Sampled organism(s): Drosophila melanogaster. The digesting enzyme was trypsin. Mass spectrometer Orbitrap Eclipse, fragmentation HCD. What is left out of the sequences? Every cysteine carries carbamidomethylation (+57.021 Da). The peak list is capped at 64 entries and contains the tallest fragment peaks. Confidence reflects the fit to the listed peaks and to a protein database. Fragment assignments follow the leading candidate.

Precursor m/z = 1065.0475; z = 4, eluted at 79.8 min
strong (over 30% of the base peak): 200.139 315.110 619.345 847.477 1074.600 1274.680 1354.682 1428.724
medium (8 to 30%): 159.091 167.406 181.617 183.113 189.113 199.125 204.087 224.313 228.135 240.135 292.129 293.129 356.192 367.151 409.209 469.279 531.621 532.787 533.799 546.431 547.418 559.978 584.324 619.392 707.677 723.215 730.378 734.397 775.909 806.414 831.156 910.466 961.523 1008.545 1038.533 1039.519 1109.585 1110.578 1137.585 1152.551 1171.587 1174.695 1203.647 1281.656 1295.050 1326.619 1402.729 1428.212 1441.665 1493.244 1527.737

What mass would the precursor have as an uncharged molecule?
4256.161 Da [(m/z − 1.00728) × 4].

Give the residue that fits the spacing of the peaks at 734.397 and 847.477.
Taking the difference yields 113.080, in agreement with leucine or isoleucine (L/I), residue mass 113.084.

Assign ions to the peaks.
mz,ion
619.345,y5
1428.724,y11
200.139,a2
847.477,b7
1274.680,b11
1354.682,y21++
1074.600,b9
1402.729,b12
409.209,y3
1137.585,y9
910.466,y7
1038.533,y8
356.192,b3
1428.212,y22++
1203.647,b10
961.523,b8
734.397,b6
1527.737,y24++
228.135,b2
1109.585,y17++
469.279,b4
730.378,y6-NH3
292.129,int YQ

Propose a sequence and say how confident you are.
1. NLQLQHLNIEAQFFEDVYKLEQKYQVQYQPLFDK	99%

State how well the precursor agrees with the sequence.
The expected m/z is 1065.0468, making the error +0.6 ppm.

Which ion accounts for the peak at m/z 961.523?
That's b8 at m/z 961.523, in other words the first 8 residues (NLQLQHLN), charge 1+.

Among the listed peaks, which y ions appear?
y3, y5, y7, y8, y9, y11, y17, y21, y22 and y24.